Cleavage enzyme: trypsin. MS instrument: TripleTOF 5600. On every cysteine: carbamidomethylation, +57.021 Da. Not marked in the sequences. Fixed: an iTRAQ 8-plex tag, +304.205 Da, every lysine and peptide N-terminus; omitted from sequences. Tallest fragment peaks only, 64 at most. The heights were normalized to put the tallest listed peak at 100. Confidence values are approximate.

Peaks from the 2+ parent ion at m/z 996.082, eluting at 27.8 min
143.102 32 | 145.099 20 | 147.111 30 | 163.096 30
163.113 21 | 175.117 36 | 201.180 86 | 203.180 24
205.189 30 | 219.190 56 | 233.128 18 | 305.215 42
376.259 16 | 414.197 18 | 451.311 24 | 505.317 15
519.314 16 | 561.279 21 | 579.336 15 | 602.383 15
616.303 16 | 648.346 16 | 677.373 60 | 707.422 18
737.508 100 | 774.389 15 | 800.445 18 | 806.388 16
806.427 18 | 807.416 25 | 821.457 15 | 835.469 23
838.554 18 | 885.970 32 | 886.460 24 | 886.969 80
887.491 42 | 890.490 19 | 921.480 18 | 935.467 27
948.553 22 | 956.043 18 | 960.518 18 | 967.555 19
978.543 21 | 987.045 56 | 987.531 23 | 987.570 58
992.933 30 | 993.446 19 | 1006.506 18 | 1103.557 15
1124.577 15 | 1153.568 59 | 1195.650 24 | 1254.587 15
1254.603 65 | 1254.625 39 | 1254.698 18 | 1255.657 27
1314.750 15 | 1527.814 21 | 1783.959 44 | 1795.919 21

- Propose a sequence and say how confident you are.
  KTFAEEVNAAFR, probability 99%

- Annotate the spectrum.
  175.117 y1, 305.215 tag ion, 414.197 int. EVNA, 561.279 y5-NH3, 677.373 y6, 707.422 b7++, 737.508 b1, 806.427 y7, 835.469 b10++, 838.554 b2, 935.467 y8, 987.045 precursor-H2O++, 987.531 precursor-NH3++, 1006.506 y9, 1153.568 y10, 1254.603 y11, 1314.750 b6

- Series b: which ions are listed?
  b1, b2, b6, b7 and b10.